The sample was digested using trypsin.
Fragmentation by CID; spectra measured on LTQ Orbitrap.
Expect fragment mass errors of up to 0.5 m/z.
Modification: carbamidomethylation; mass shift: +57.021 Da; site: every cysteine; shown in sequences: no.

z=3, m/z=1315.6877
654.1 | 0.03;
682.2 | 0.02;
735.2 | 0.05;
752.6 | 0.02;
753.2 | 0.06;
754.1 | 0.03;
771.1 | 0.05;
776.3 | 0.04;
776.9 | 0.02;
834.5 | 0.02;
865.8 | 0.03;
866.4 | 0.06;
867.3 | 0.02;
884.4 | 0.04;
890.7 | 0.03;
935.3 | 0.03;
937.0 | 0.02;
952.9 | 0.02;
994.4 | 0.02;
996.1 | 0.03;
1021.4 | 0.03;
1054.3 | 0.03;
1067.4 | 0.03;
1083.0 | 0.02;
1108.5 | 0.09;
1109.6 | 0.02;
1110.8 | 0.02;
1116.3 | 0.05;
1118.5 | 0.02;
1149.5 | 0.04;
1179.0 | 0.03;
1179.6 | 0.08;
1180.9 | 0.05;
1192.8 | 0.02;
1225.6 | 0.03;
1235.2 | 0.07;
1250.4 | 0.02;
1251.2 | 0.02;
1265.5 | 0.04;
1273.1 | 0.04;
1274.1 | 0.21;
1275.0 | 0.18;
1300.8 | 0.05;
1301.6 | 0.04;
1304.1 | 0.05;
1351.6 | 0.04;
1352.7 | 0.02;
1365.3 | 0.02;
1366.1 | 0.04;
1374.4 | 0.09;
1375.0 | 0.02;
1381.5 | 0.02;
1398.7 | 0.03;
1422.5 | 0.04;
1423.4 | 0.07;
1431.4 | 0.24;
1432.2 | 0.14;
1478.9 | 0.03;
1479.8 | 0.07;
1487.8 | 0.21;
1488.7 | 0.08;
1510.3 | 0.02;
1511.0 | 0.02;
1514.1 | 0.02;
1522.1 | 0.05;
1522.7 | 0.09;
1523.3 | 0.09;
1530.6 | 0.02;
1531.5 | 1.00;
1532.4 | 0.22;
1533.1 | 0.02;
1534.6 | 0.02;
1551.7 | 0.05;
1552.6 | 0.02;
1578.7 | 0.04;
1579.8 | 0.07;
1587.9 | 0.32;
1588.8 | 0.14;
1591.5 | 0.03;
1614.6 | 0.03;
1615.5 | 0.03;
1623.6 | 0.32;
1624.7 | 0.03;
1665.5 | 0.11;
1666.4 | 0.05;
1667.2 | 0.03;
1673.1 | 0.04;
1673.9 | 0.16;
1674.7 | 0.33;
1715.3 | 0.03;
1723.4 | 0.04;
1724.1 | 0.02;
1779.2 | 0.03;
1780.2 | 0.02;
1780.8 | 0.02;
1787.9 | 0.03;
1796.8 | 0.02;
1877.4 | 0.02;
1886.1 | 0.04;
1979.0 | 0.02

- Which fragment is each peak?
  994.4  y9
1108.5  y10
1179.6  y11
1351.6  y13
1551.7  y15
1225.6  y23++
1274.1  y24++
1374.4  y26++
1431.4  y27++
1487.8  y28++
1531.5  y29++
1587.9  y30++
1623.6  y31++
1673.9  y32++
1723.4  y33++
1787.9  y34++
884.4  b8
1398.7  b13
1886.1  b36++
1522.7  y29-NH3++ or y29-H2O++
1109.6  y10 isotope
1352.7  y13 isotope
1552.6  y15 isotope

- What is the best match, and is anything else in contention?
  1) ELQEVTAISLNEAPTNKEVVLDEATAANKTYGAVAER: very high, 99%

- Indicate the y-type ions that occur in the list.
  y9, y10, y11, y13, y15, y23, y24, y26, y27, y28, y29, y30, y31, y32, y33 and y34.